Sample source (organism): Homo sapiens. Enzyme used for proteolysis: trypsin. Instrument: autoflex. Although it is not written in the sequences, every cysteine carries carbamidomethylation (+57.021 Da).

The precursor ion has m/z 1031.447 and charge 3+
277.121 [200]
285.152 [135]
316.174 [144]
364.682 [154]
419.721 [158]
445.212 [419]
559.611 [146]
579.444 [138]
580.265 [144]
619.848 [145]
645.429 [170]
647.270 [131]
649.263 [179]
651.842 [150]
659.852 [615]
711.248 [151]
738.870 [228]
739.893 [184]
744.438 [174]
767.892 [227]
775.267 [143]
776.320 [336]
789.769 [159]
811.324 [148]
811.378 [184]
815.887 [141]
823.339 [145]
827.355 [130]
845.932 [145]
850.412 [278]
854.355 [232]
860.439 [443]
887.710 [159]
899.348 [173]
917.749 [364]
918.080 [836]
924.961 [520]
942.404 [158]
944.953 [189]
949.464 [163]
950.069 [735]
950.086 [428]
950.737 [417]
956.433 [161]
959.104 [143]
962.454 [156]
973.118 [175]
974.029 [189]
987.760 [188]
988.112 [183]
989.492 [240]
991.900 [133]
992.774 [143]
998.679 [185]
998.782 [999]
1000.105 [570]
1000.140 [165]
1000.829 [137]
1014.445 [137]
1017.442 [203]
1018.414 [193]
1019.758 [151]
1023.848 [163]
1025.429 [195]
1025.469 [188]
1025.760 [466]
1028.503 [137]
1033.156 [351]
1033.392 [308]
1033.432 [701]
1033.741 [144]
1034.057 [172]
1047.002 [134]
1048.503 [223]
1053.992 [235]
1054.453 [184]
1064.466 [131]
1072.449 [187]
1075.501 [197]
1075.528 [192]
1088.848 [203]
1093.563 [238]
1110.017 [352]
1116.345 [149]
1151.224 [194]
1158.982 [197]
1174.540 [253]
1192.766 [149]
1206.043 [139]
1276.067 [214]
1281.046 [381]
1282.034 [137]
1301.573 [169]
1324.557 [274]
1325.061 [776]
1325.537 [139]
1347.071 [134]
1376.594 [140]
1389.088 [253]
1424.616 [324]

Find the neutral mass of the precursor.
It is 3091.319 Da, since (m/z − 1.00728) × 3 gives that value.

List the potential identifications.
MLAESDES[Phospho]GDEESVSQTDKTELQNTLR
Conf.: 0.98

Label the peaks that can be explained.
316.174 b3+, 445.212 b4+, 647.270 b6+, 659.852 y11++, 744.438 y6+, 776.320 b7+, 860.439 y15++, 924.961 y16++, 950.069 y25+++, 987.760 y26+++, 989.492 y17++, 998.782 precursor-H3PO4+++, 1025.429 precursor-H2O+++, 1025.760 precursor-NH3+++, 1047.002 y18++, 1075.501 y19++, 1110.017 y20-H3PO4++, 1174.540 y21-H3PO4++, 1281.046 y22++, 1324.557 y23++, 1325.061 y23++ isotope, 1389.088 y24++, 1424.616 y25++